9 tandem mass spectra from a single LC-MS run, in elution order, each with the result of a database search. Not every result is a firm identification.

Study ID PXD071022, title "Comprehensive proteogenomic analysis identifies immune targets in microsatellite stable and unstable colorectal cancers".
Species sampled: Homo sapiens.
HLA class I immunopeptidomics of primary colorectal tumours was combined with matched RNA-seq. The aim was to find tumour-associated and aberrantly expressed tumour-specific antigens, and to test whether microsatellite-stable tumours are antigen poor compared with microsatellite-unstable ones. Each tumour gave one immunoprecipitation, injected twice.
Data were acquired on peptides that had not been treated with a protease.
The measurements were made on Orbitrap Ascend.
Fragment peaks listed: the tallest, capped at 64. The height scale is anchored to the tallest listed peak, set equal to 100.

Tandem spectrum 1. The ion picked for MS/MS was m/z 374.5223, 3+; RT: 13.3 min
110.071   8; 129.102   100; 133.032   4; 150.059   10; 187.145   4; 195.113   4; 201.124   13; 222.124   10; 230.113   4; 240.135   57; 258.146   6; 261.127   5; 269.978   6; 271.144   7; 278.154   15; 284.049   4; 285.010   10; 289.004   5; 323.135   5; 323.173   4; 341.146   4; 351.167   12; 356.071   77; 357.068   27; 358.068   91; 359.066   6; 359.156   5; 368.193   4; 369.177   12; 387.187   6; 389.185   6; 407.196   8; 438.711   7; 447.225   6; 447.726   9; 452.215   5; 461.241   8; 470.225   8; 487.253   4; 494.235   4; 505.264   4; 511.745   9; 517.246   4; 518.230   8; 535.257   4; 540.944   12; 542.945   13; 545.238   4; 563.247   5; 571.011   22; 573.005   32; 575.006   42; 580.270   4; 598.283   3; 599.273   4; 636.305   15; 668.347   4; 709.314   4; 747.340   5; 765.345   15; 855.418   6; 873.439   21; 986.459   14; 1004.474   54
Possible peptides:
1) VEKETQEKM	99%
PTMs: none
Calculated monoisotopic mass: 1120.5434 Da
Precursor error: +1.5 ppm
Residues the ladder does not order: none
Fragment annotation: y1 (150.059); a2 (201.124); y2-NH3 (261.127); y2 (278.154); ETQ-H2O internal (341.146); ETQ internal (359.156); EKE-H2O internal (369.177); EKE internal (387.187); y3-H2O (389.185); y3 (407.196); y7-NH3^2+ (438.711); y7^2+ (447.225); KETQ internal (487.253); y8^2+ (511.745); y4-H2O (517.246); y4-NH3 (518.230); y4 (535.257); y5 (636.305); y6-H2O (747.340); y6 (765.345); y8-H2O (1004.474)

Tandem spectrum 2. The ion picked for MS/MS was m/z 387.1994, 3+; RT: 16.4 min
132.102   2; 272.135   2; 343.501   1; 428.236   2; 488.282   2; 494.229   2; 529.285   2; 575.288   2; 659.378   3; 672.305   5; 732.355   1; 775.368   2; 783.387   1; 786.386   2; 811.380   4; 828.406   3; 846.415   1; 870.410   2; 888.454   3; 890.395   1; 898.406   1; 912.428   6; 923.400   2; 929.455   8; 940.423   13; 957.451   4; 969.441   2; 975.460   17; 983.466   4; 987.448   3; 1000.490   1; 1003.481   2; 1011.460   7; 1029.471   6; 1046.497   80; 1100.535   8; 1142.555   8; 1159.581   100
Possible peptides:
1) RDREDREAL	99%
PTMs: none
Calculated monoisotopic mass: 1158.5741 Da
Precursor error: +1.9 ppm
Residues the ladder does not order: E4-D5
Fragment annotation: y1 (132.102); b2 (272.135); b3 (428.236); y4 (488.282); b5 (672.305); y6 (732.355); b6-NH3 (811.380); b6 (828.406); y7 (888.454); a7 (929.455); b7-NH3 (940.423); b7 (957.451); y8 (1003.481); b8-NH3 (1011.460); prec (1159.581)

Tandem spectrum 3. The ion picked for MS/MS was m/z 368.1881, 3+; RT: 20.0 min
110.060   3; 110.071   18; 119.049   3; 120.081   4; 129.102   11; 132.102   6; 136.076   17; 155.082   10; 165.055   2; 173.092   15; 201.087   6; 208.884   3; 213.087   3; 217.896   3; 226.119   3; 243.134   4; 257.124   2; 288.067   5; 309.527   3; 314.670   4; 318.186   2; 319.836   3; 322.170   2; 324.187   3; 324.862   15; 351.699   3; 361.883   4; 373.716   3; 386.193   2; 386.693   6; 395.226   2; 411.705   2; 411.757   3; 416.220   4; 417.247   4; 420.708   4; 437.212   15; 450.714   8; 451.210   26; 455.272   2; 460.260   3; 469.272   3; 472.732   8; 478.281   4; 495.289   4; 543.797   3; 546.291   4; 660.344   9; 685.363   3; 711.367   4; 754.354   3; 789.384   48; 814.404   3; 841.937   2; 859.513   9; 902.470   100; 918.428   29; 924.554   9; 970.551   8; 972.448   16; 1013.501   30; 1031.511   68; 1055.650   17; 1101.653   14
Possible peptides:
1) AEAEREREL	99%
PTMs: none
Calculated monoisotopic mass: 1101.5415 Da
Precursor error: +0.9 ppm
Residues the ladder does not order: R7-E8
Fragment annotation: y1 (132.102); a2 (173.092); b2 (201.087); y2-H2O (243.134); y5^2+ (351.699); y6^2+ (416.220); y3 (417.247); y4 (546.291); y5-NH3 (685.363); y6-NH3 (814.404); y7 (902.470); y8-H2O (1013.501); y8 (1031.511)

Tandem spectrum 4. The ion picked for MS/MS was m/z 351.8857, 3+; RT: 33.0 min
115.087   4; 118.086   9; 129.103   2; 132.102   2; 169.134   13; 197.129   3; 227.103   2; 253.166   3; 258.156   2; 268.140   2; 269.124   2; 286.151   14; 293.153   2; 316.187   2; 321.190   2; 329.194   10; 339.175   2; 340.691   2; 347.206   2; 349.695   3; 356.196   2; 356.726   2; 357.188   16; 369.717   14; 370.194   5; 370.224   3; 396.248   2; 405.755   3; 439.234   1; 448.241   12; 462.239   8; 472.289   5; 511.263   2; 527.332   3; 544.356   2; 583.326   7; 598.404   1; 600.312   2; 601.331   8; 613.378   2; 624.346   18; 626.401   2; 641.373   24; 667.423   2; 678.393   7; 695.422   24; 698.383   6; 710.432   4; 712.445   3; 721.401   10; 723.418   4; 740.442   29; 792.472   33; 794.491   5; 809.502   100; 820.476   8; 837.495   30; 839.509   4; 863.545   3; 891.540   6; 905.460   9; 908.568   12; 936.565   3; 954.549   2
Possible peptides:
1) IRKENPVVV	99%
PTMs: none
Calculated monoisotopic mass: 1052.6342 Da
Precursor error: +1.0 ppm
Residues the ladder does not order: I1-E4
Fragment annotation: y1 (118.086); b2-NH3 (253.166); b5^2+ (321.190); b6^2+ (369.717); b4 (527.332); a5 (613.378); b5-NH3 (624.346); b5 (641.373); b6-NH3 (721.401); a7 (809.502); b7 (837.495); a8 (908.568); b8 (936.565)
Probable second peptide in the scan: REAPERPSL/3 at m/z 352.19, with y1 (132.102); b2 (286.151); y3 (316.187); b3 (357.188); y4 (472.289); y5 (601.331); y6 (698.383)

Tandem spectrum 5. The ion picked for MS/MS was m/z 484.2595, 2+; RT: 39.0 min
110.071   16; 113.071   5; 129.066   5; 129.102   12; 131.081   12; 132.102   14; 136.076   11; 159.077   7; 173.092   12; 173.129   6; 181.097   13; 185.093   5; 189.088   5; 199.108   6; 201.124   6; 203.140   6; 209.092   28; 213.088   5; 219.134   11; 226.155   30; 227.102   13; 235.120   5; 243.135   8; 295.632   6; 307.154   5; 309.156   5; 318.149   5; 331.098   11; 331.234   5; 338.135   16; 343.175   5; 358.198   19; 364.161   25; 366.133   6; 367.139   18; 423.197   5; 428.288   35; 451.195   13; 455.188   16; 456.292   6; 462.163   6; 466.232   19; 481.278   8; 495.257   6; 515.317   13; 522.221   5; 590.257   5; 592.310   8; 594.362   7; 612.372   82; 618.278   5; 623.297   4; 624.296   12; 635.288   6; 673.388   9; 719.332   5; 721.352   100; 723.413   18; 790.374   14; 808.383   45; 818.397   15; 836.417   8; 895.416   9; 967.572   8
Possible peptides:
1) EPEPSPKAL	99%
PTMs: none
Calculated monoisotopic mass: 966.5022 Da
Precursor error: +2.3 ppm
Residues the ladder does not order: E1-P2
Fragment annotation: y1 (132.102); a2 (199.108); y2 (203.140); b2-H2O (209.092); b2 (227.102); y3 (331.234); b3-H2O (338.135); y4 (428.288); PSPKA internal (481.278); y5 (515.317); b5-H2O (522.221); y6-H2O (594.362); y6 (612.372); b8-H2O (818.397); b8 (836.417)

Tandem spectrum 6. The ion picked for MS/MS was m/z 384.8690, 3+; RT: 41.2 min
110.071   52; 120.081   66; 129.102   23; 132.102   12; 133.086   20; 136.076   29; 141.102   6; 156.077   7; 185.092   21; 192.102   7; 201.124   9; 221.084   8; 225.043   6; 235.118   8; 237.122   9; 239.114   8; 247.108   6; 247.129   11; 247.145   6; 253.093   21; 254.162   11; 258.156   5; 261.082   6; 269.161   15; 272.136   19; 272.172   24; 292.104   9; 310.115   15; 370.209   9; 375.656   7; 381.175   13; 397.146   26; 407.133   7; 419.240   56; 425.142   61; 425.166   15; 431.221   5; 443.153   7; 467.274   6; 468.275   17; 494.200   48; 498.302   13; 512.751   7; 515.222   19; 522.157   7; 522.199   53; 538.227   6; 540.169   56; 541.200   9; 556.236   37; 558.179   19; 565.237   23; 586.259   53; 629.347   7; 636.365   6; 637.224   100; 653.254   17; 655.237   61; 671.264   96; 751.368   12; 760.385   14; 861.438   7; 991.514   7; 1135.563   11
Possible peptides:
1) KYTMMKTHL	90%
PTMs: none
Calculated monoisotopic mass: 1151.5831 Da
Precursor error: +1.8 ppm
Residues the ladder does not order: none
Fragment annotation: immonium H (110.071); y1 (132.102); immonium Y (136.076); y2 (269.161); y3 (370.209); y7^2+ (431.221); y4 (498.302); y8^2+ (512.751); y5 (629.347); y6 (760.385); y7 (861.438)

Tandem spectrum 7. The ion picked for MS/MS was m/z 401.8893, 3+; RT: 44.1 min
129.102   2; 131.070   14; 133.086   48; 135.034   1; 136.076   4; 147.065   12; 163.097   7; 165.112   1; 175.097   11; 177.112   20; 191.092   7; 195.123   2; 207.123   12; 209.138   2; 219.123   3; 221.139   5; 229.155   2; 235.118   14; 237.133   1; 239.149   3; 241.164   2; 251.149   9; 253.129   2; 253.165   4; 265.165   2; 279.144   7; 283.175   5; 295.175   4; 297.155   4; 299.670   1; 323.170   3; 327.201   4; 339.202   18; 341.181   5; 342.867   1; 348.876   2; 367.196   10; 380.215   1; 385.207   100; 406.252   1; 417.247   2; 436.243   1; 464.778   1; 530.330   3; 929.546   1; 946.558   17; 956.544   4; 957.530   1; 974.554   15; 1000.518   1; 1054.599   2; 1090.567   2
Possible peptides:
1) REKEMLERL	80%
2) something else	20%
Fragment annotation: b6-H2O^2+ (385.207); y3 (417.247); y4 (530.330)

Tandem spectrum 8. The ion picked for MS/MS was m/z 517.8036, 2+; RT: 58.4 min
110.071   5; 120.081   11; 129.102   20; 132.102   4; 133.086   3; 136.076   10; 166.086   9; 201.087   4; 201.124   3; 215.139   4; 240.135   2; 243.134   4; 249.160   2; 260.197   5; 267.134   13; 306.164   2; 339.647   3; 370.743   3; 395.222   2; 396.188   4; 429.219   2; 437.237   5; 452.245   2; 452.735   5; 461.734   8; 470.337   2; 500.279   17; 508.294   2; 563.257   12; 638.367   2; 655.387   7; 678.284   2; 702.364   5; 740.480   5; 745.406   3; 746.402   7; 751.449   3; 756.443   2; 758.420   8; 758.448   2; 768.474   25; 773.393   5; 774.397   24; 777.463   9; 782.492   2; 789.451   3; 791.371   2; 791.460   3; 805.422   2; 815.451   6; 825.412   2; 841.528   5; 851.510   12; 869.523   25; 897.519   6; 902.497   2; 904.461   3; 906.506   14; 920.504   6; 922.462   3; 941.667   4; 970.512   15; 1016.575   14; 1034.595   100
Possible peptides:
1) KEARAVLTF	99%
PTMs: none
Calculated monoisotopic mass: 1033.5920 Da
Precursor error: +0.6 ppm
Residues the ladder does not order: A3-V6
Fragment annotation: immonium F (120.081); y1 (166.086); b2-H2O (240.135); y2 (267.134); b6-NH3 (638.367); b6 (655.387); a7 (740.480); b7-NH3 (751.449); b7 (768.474); y7 (777.463); a8 (841.528); b8-H2O (851.510); b8 (869.523); y8 (906.506); prec (1034.595)

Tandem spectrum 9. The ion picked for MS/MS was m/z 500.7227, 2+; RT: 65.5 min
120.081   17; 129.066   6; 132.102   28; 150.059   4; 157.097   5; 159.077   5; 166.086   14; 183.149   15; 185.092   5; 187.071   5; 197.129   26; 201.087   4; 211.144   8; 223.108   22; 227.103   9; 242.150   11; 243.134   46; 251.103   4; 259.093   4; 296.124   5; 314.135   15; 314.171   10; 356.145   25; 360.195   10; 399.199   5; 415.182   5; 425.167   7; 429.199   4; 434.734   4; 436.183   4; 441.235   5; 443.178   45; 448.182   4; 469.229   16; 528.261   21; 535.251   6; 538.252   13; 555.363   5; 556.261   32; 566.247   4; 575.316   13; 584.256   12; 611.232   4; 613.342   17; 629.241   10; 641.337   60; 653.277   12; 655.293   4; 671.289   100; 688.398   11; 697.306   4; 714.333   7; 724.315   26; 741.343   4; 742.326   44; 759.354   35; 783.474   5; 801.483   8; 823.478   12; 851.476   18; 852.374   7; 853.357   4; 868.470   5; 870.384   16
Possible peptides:
1) SYANVQDGF	90%
PTMs: none
Calculated monoisotopic mass: 999.4298 Da
Precursor error: +1.1 ppm
Residues the ladder does not order: S1-Y2, A3-N4, Q6-D7
Fragment annotation: immonium F (120.081); y1 (166.086); y2 (223.108); b2 (251.103); b4 (436.183); y4-H2O (448.182); b5 (535.251)